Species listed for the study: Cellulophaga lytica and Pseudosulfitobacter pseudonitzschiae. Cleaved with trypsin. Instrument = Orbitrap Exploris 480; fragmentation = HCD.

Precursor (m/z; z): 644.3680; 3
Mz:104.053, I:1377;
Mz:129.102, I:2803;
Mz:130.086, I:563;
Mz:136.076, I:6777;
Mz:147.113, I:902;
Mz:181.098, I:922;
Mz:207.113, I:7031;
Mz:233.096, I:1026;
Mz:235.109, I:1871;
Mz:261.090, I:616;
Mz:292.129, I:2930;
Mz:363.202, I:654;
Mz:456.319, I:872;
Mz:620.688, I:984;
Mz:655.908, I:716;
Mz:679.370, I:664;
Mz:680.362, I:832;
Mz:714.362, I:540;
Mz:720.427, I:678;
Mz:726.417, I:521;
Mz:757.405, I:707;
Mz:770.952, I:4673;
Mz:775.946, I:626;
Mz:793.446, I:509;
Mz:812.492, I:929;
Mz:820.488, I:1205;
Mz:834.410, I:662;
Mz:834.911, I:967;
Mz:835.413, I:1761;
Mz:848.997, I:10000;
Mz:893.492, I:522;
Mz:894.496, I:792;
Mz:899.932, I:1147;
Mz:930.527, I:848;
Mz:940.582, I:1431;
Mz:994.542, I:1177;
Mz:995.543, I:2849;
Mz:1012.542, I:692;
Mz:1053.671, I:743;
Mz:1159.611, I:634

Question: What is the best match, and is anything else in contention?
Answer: AYGVTEEKIKEINPLVK
Estimated confidence: 0.99

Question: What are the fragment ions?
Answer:
  129.102 y(1)-H2O
  130.086 y(1)-NH3
  136.076 Imm-Y
  147.113 y(1)
  207.113 a(2)
  235.109 b(2)
  292.129 b(3)
  456.319 y(4)
  620.688 y(16) 3+
  655.908 y(11) 2+
  720.427 y(12) 2+
  770.952 y(13) 2+
  812.492 y(7)
  820.488 y(14) 2+
  848.997 y(15) 2+
  930.527 y(16) 2+
  940.582 y(8)
  1053.671 y(9)